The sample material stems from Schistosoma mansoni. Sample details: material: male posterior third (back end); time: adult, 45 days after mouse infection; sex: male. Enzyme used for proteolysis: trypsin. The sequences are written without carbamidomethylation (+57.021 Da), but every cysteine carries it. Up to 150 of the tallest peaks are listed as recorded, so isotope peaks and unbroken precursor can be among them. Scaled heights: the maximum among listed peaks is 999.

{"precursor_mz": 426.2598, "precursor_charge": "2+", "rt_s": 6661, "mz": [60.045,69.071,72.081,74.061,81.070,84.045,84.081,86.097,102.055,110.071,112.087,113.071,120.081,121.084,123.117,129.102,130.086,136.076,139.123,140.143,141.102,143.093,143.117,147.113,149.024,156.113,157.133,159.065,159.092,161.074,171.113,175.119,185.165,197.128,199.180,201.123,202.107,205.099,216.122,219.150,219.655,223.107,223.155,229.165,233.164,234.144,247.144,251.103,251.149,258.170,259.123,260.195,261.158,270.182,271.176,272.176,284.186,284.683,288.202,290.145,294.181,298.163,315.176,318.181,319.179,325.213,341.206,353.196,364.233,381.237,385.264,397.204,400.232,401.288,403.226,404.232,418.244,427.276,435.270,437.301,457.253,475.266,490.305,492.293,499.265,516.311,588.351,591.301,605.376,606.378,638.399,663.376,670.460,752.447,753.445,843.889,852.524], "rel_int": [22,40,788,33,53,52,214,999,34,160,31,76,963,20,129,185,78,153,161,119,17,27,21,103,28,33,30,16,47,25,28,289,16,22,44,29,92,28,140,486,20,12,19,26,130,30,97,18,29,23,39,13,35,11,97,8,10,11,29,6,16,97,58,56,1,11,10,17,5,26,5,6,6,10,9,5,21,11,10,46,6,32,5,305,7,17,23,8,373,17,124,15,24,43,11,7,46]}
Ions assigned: 86.097 Imm-L/I, 120.081 Imm-F, 72.081 Imm-V, 219.150 a2, 605.376 y5, 492.293 y4, 175.119 y1, 233.164 internal-FI-28, 247.144 b2, 271.176 y2-17, 318.181 internal-FIG, 752.447 y6, 261.158 internal-FI, 475.266 y4-17, 112.087 Imm-R-17, 288.202 y2, 205.099 internal-GF, 171.113 internal-IG, 588.351 y5-17, 418.244 y3-17, 143.117 internal-IG-28, 121.084 Imm-F isotope, 606.378 y5 isotope, 753.445 y6 isotope, 435.270 y3, 272.176 y2-17 isotope
What it could be:
1) VFIGFLR (99%)
Molecular formula: C43H66N10O8 | Calculated mass: 850.5065 Da | Mass error: -1.7 ppm | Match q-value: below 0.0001 | From protein: U6 snRNA-associated Sm-like protein LSm1 (LSM1, A0A3Q0KFD4) | Location: 31-37 | Measured neutral mass: 850.505 Da